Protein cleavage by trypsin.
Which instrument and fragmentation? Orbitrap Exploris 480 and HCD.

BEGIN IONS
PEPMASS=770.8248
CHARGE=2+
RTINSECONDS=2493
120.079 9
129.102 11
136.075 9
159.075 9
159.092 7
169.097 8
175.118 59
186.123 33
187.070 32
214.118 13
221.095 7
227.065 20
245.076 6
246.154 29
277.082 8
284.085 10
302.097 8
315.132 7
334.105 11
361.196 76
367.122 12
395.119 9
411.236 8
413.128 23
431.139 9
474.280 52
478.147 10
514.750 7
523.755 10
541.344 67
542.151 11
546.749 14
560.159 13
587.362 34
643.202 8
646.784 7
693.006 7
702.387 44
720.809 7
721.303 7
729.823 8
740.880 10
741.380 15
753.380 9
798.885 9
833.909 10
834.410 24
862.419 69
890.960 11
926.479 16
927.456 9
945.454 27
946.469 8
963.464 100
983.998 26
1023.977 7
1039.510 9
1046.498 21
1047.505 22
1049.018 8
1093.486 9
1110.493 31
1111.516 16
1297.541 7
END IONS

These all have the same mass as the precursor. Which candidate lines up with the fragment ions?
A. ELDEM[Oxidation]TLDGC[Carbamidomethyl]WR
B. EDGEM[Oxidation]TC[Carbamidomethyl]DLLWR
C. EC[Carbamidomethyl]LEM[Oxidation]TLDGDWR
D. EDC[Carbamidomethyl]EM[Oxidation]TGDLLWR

It's B: EDGEM[Oxidation]TC[Carbamidomethyl]DLLWR. The number of matched b and y ions is 2 for A, 11 for B, 3 for C and 6 for D.

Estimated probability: 99%
Marked peaks: 175.118 [y1], 361.196 [y2], 474.280 [y3], 587.362 [y4], 702.387 [y5], 862.419 [y6], 963.464 [y7], 1110.493 [y8], 245.076 [b2], 302.097 [b3], 431.139 [b4], 945.454 [y7-H2O], 1046.498 [y8-CH4SO], 546.749 [y8-H2O(2+)], 227.065 [b2-H2O], 284.085 [b3-H2O], 413.128 [b4-H2O], 560.159 [b5-H2O], 159.075 [internal GE-CO], 187.070 [internal GE], 277.082 [internal EM[Oxidation]], 334.105 [internal GEM[Oxidation]], 159.092 [Imm-W], 1047.505 [y8-CH4SO isotope]